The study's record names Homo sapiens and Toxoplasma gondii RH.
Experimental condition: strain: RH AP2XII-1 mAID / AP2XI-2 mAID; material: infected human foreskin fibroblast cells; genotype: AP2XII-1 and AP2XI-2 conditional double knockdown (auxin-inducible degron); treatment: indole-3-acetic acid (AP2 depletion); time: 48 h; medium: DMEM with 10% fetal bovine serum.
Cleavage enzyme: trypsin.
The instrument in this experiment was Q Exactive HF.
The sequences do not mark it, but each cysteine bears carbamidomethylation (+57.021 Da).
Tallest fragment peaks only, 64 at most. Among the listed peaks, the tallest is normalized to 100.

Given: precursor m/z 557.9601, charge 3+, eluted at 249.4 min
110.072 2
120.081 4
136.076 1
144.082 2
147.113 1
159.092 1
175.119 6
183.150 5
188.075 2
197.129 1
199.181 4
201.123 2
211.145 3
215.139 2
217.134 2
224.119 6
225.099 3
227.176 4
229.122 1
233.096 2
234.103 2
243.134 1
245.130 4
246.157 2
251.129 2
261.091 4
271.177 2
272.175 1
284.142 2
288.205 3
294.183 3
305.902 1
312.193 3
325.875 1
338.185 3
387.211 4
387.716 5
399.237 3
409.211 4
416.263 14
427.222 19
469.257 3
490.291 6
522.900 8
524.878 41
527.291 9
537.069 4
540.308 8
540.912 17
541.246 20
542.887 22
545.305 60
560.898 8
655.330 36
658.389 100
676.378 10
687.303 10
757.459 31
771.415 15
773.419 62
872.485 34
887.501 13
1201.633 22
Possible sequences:
- MEPITDLDVLEQLR [99%]
Modifications: none | Calculated monoisotopic mass: 1670.8549 Da | Precursor mass error: +2.1 ppm | Backbone bonds with an ion: 9 of 13 | Protein: Rhoptry neck protein RON3 (BN1205_064400, V4YW47) | Neutral mass: 1670.858 Da | Order taken from the database: M1-E2, P3-D6
Peak labels: {"658.389": "y5", "545.305": "y4", "655.330": "int(PITDLD)", "872.485": "y7", "757.459": "y6", "427.222": "int(PITD)", "416.263": "y3", "687.303": "b6", "527.291": "y4-H2O", "175.119": "y1", "183.150": "int(PI-CO)", "261.091": "b2", "288.205": "y2", "211.145": "int(PI)", "399.237": "y3-NH3", "312.193": "int(PIT)", "294.183": "int(PIT-H2O)", "271.177": "y2-NH3", "233.096": "a2", "215.139": "int(IT)", "243.134": "int(LE)", "197.129": "int(IT-H2O)"}